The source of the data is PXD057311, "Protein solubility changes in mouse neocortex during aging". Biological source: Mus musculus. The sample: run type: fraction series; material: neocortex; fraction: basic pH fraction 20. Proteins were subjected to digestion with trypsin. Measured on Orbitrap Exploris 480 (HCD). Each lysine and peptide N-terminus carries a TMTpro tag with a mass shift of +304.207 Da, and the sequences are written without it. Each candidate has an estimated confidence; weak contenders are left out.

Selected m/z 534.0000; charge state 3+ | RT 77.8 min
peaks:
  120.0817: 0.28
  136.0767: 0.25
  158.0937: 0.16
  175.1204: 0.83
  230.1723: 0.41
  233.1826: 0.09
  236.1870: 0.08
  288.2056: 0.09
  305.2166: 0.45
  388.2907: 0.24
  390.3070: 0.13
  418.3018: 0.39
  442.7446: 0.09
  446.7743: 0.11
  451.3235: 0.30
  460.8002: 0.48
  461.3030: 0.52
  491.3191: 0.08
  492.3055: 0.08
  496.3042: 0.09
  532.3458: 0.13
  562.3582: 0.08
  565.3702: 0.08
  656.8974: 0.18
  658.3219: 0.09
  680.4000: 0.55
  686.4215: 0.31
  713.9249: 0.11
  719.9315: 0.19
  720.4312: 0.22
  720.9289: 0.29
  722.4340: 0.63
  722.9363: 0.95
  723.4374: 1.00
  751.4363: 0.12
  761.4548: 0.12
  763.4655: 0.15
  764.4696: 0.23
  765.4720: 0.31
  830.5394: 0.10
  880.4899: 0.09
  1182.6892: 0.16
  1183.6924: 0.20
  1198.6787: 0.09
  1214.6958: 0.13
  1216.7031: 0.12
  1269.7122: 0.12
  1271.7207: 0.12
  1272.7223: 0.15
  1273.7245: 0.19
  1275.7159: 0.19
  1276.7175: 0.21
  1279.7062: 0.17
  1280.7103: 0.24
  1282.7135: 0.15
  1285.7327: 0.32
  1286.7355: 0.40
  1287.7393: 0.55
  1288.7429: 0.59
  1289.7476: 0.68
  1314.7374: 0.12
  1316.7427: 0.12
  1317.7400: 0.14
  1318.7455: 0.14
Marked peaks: {"y1 +R": 175.1204, "y2 +I": 288.2056, "y5^2 +AEK": 460.8002, "y7 +FD": 1182.6892, "b1 +L": 418.3018, "b2 +F": 565.3702, "b3 +D": 680.4000, "b4 +A": 751.4363, "b6^2 +EK": 656.8974, "y1-17": 158.0937, "a1": 390.3070, "a4": 723.4374, "immonium F": 120.0817, "cleaved tag": 305.2166, "y5^2 M+1": 461.3030, "y7 M+1": 1183.6924}
Proposed peptide: LFDAEKIR, probability 99%
Mods: only the fixed ones
Chemical formula: C61[13C]14H124N14[15N]4O19
Precursor error: +8.8 ppm
Intensity explained: 34%
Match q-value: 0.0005
Observed mass: 1598.978 Da
Order taken from the database: E5-K6